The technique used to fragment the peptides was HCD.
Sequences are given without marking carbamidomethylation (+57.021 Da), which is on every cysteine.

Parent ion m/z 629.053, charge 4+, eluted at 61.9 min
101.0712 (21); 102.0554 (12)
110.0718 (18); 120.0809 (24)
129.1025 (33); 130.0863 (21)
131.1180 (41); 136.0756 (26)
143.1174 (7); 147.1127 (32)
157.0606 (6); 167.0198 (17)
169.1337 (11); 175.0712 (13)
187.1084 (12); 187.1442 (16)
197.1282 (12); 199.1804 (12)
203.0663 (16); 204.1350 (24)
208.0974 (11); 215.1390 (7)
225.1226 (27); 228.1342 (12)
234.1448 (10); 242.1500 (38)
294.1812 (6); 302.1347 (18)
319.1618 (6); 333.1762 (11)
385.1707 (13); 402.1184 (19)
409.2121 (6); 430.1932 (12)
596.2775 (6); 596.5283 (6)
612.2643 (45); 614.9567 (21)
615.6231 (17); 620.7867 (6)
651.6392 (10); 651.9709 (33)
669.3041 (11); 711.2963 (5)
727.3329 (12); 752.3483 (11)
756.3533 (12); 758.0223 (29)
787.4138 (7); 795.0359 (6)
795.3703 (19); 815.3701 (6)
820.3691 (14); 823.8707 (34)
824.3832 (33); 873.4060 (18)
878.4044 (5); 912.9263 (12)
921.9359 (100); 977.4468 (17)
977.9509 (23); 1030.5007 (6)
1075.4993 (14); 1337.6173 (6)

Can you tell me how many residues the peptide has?
Residue count: 22.

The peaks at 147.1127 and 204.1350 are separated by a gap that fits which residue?
The two peaks differ by 57.0223; this matches glycine (G), residue mass 57.0215.

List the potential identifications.
1. LQSDVQPVGHDYVEEVRNDEGK, 99%

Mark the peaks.
147.1127 y1
204.1350 y2
333.1762 y3
409.2121 y7²⁺
1075.4993 y9
1337.6173 y11
795.3703 y13²⁺
823.8707 y14²⁺
873.4060 y15²⁺
921.9359 y16²⁺
614.9567 y16³⁺
758.0223 y20³⁺
242.1500 b2
129.1025 y1-H2O
130.0863 y1-NH3
187.1084 y2-NH3
430.1932 y4-H2O
815.3701 y14-NH3²⁺
912.9263 y16-H2O²⁺
977.4468 y17-NH3²⁺
225.1226 b2-NH3
169.1337 int(PV-CO)
175.0712 int(SD-CO)
197.1282 int(PV)
203.0663 int(SD)
228.1342 int(VQ)
302.1347 int(SDV)
101.0712 imm(Q)
102.0554 imm(E)
110.0718 imm(H)
136.0756 imm(Y)
977.9509 y17-NH3²⁺+i

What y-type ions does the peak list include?
y1, y2, y3, y7, y9, y11, y13, y14, y15, y16 and y20.